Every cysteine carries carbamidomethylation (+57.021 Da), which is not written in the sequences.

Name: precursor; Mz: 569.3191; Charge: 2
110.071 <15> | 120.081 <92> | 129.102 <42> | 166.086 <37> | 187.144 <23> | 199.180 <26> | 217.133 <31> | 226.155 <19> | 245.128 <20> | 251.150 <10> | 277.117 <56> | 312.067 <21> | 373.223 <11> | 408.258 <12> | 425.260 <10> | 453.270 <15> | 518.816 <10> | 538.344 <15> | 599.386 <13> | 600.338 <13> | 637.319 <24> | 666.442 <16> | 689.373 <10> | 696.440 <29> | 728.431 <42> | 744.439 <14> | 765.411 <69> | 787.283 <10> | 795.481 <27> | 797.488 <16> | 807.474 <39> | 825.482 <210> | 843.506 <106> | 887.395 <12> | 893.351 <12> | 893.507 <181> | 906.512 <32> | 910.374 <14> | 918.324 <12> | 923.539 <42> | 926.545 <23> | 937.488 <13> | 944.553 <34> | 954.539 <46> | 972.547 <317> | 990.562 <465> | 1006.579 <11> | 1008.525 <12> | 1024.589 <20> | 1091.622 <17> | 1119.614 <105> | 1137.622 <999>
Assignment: FPKKKDVEF
Confidence: confident, 99%
Elemental formula: C55H84N12O14; Theoretical neutral mass: 1136.6230 Da; Precursor mass error: +0.6 ppm; Matched intensity: 73%; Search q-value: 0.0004; Source protein: Mediator of RNA polymerase II transcription subunit 13 (MED13, Q9UHV7); Protein positions: 620-628; Precursor neutral mass: 1136.624 Da; Order not shown by the fragments: K5-D6
Peaks accounted for:
120.081 imm. F
166.086 y1
217.133 a2
226.155 internal-PK
245.128 b2
277.117 y2-18
373.223 b3
637.319 y5
696.440 internal-PKKKDV
744.439 b6
765.411 y6
843.506 b7
893.507 y7
944.553 a8
954.539 b8-18
972.547 b8
990.562 y8
1137.622 parent

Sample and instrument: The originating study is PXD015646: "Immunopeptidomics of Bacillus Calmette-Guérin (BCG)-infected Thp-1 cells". The sample: organism: Homo sapiens infected with Mycobacterium bovis BCG; strain: THP-1; material: macrophage-like cells (PMA-differentiated); treatment: infection with BCG-GFP; extract: HLA class I-bound peptides (W6/32 immunoprecipitation); fraction: pooled odd HPLC fractions. Enzyme: none (no digestion step). What were the spectra measured on? Orbitrap Fusion Lumos.